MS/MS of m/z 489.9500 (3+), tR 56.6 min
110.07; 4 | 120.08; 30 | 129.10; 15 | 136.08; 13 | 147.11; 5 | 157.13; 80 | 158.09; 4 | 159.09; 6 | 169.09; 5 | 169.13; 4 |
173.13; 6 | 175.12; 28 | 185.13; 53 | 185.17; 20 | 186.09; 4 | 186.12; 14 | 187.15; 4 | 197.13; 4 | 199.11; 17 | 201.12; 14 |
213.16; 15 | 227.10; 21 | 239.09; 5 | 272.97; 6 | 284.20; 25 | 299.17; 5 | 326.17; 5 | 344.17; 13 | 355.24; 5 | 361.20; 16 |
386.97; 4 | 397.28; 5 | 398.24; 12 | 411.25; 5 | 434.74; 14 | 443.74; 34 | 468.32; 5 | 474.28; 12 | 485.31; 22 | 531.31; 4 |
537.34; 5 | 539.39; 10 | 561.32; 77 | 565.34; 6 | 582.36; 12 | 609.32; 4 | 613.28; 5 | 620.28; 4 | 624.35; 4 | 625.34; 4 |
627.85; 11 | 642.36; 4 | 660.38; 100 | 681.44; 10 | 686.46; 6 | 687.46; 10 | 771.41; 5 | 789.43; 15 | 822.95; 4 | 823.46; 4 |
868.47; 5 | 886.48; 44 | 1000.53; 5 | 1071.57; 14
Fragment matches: 157.13 = a2; 158.09 = y1-NH3; 159.09 = imm. W; 173.13 = internal SL-CO; 175.12 = y1; 185.13 = b2; 185.17 = internal LV-CO; 186.09 = internal AN; 199.11 = internal PE-CO; 201.12 = internal SL; 213.16 = internal LV; 227.10 = internal PE; 284.20 = b3; 299.17 = internal LAN; 326.17 = internal PEV; 344.17 = y2-NH3; 361.20 = y2; 397.28 = b4; 398.24 = internal VLAN; 434.74 = y7-H2O++; 443.74 = y7++; 468.32 = b5; 474.28 = y3; 561.32 = y4; 565.34 = b6-NH3; 582.36 = b6; 642.36 = y11++; 660.38 = y5; 771.41 = y6-H2O; 789.43 = y6; 868.47 = y7-H2O; 886.48 = y7; 1000.53 = y8; 1071.57 = y9
Hits: {"ALVLANPEVSLWR": "99%"}
Elemental formula: C68H110N18O18; Theoretical neutral mass: 1466.8245 Da; Precursor mass error: +2.5 ppm; Backbone bonds with an ion: 11 of 12; Protein match: Midasin (MDN1, Q9NU22); Position in protein: 234-246; Species: Homo sapiens; Measured neutral mass: 1466.828 Da; Residues the ladder does not order: A1-L2

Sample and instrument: The biological source of the sample is Homo sapiens. Protease used: trypsin. Fragmentation technique: HCD.